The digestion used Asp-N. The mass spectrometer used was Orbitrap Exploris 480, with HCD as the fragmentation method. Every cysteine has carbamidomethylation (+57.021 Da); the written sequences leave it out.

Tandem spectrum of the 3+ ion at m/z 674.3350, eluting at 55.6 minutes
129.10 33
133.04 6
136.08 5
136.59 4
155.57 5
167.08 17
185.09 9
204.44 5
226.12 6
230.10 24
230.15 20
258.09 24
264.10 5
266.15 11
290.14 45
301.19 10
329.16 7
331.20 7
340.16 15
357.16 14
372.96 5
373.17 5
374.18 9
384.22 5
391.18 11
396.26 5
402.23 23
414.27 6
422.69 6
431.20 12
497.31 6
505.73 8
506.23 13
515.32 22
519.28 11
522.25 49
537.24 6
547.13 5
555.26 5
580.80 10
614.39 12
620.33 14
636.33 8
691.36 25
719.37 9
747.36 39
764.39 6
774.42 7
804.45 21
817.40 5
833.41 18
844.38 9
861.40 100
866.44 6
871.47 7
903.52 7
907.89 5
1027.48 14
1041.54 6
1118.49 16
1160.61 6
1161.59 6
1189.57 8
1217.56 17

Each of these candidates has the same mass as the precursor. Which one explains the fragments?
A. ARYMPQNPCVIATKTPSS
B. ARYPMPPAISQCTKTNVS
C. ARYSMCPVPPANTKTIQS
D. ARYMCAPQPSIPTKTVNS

A (ARYMPQNPCVIATKTPSS). b and y ions with a match: 17 for A, 0 for B, 0 for C and 1 for D.

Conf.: confident
Fragment ions: 290.14 y3+; 391.18 y4+; 519.28 y5+; 620.33 y6+; 691.36 y7+; 804.45 y8+; 903.52 y9+; 1160.61 y11+; 580.80 y11++; 522.25 b4+; 747.36 b6+; 374.18 b6++; 861.40 b7+; 431.20 b7++; 1118.49 b9+; 1217.56 b10+; 866.44 b15++; 373.17 y4-H2O+; 844.38 b7-NH3+; 422.69 b7-NH3++; 719.37 a6+; 833.41 a7+; 1189.57 a10+; 167.08 internal PS-H2O; 185.09 internal PS; 226.12 internal PQ; 230.10 internal PC-CO; 230.15 internal TK; 258.09 internal PC; 301.19 internal ATK; 331.20 internal TKT; 340.16 internal PQN; 357.16 internal MPQ; 402.23 internal ATKT; 414.27 internal IATK; 133.04 immonium C(cam); 136.08 immonium Y